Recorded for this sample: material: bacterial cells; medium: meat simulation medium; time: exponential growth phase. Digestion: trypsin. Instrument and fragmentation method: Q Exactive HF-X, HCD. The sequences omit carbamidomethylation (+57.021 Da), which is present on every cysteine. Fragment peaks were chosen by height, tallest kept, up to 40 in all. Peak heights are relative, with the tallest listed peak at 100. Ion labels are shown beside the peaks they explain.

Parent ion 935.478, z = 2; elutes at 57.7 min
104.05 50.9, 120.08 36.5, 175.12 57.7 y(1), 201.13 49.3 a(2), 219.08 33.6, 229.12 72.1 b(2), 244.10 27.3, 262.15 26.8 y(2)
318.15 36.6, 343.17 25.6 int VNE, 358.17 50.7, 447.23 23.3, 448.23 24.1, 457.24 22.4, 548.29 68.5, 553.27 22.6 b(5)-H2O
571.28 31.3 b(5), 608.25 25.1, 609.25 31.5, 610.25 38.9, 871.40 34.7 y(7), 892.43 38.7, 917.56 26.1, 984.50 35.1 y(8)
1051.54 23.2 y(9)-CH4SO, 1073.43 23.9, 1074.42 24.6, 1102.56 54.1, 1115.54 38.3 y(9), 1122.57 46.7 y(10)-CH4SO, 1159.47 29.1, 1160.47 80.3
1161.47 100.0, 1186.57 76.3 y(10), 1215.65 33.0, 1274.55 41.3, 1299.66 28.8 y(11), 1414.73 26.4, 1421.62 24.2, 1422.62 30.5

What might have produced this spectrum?
EVVNEIAMLM[Oxidation]AYEVSR, 0.90

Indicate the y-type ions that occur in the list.
y1, y2, y7, y8, y9, y10 and y11.

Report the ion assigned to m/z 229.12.
The annotation at m/z 229.12 is b(2), which stands for the first 2 residues (EV), charge 1+.

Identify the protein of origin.
Uracil phosphoribosyltransferase (upp, A0A2R7ZYI6, Carnobacterium divergens), residues 31 to 46 (shared; other genes: 1).